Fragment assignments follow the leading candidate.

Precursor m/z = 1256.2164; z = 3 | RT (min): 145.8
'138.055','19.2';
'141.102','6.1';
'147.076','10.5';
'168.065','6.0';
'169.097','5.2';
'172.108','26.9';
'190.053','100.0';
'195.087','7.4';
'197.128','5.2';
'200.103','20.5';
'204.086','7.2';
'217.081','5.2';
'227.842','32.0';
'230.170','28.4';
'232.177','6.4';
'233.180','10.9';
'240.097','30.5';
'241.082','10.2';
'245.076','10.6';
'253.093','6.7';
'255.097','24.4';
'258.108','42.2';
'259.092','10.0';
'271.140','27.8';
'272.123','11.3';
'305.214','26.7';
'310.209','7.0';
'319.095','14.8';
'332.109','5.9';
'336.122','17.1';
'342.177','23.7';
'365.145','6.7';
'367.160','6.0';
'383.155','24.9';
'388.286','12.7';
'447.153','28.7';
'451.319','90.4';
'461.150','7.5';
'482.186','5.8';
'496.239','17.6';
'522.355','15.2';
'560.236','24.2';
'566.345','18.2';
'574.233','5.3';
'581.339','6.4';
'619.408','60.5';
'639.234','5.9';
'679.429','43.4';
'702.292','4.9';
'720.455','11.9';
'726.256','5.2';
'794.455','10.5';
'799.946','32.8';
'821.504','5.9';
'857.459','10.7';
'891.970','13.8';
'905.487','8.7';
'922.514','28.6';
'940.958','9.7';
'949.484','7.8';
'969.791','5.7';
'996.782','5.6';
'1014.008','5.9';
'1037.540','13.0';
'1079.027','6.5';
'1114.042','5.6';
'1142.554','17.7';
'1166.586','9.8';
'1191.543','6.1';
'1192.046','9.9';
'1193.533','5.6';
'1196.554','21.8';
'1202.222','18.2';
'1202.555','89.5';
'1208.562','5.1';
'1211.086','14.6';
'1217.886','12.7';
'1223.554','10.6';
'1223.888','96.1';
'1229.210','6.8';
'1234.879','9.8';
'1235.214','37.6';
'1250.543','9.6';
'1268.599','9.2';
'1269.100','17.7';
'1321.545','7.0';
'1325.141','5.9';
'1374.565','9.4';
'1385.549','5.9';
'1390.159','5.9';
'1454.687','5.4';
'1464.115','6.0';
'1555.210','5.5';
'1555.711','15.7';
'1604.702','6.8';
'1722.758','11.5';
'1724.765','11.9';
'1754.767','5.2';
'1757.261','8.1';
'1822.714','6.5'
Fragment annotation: 451.32 is y(1), 566.35 is y(2), 679.43 is y(3), 794.46 is y(4), 922.51 is y(5), 1037.54 is y(6), 1166.59 is y(7), 799.95 is y(8)^2+, 857.46 is y(9)^2+, 940.96 is y(10)^2+, 1191.54 is y(15)^2+, 1724.77 is y(24)^2+, 190.05 is b(1), 319.10 is b(2), 447.15 is b(3), 560.24 is b(4), 1385.55 is b(11), 905.49 is y(5)-NH3, 891.97 is y(10)-H3PO4^2+, 949.48 is y(11)-H3PO4^2+, 1014.01 is y(12)-H3PO4^2+, 1114.04 is y(14)-H3PO4^2+, 1142.55 is y(15)-H3PO4^2+, 1211.09 is y(16)-H3PO4^2+, 1268.60 is y(17)-H3PO4^2+, 1325.14 is y(18)-H3PO4^2+, 1555.21 is y(22)-H3PO4^2+, 255.10 is b(2)-CH4SO, 383.16 is b(3)-CH4SO, 496.24 is b(4)-CH4SO, 1321.55 is b(11)-CH4SO, 1822.71 is b(16)-CH4SO, 1223.55 is prec-H3PO4^3+, 1234.88 is prec-CH4SO^3+, 1250.54 is prec-NH3^3+, 240.10 is int GAE-H2O, 258.11 is int GAE, 332.11 is int SDE, 461.15 is int SDEE, 305.21 is intact tag, 1192.05 is y(15)^2+ M+1, 1235.21 is prec-CH4SO^3+ M+1, 1269.10 is y(17)-H3PO4^2+ M+1, 1555.71 is y(22)-H3PO4^2+ M+1
Possible sequences:
1) (+42.01)-M(+15.99)EQLSDEEIDHGAEEDS(+79.97)DK(+304.21)EDQDLDK(+304.21) [99%]
Modifications: acetylation on the N-terminus, oxidation on M1, phosphorylation on S17, a TMTpro tag on K19 and a TMTpro tag on K26
Molecular formula: C138[13C]14H239N34[15N]4O68PS
Monoisotopic mass: 3765.6221 Da
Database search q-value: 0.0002
Protein: Ras-associated and pleckstrin homology domains-containing protein 1 (RAPH1, Q70E73)

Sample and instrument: Material from Homo sapiens was analysed. Sample conditions: method: TMTpro 18-plex, Orbitrap HCD MS2. The proteins underwent trypsin digestion. The method of fragmentation was HCD.